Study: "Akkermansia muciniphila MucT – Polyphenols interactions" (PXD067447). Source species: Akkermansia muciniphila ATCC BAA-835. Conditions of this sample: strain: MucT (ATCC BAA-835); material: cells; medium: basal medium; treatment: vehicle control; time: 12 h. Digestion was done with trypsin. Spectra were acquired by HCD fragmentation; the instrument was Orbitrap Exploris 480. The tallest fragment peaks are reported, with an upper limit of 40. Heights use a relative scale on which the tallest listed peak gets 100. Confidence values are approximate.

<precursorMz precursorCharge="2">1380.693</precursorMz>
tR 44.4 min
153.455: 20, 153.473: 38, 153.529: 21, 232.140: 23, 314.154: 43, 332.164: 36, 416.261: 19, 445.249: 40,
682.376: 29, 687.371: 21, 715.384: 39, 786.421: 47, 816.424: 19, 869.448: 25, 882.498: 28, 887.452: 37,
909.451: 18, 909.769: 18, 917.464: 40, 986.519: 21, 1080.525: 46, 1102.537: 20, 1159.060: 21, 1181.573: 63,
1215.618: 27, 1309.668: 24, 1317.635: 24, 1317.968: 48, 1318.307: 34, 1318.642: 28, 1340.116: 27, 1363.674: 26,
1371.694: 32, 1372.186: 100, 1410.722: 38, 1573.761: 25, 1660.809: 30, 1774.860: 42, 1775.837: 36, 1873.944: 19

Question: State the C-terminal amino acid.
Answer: Arginine (R).

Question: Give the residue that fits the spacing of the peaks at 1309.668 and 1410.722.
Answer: The gap amounts to 101.054; the matching residue is threonine (T) at residue mass 101.048.

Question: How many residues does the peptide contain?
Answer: It has 25 residues.

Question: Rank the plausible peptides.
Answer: MTVLLEEAVNSYTKTYMAGNQALGR [0.99]

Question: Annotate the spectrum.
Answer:
y2 232.140
b3-H2O 314.154
b3 332.164
y4 416.261
b4 445.249
b6 687.371
y7 715.384
y8 786.421
b7 816.424
b8-H2O 869.448
b8 887.452
y9 917.464
b9 986.519
y10 1080.525
y11 1181.573
y12 1309.668
precursor-H2O++ 1371.694
precursor-NH3++ 1372.186
y13 1410.722
y14 1573.761
y15 1660.809
y16 1774.860
y17 1873.944

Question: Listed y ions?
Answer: y2, y4, y7, y8, y9, y10, y11, y12, y13, y14, y15, y16 and y17.

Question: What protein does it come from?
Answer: Tetratricopeptide TPR_2 repeat protein (Amuc_0544, B2UP12), residues 709 to 733.

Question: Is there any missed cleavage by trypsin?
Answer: n = 1; after K14.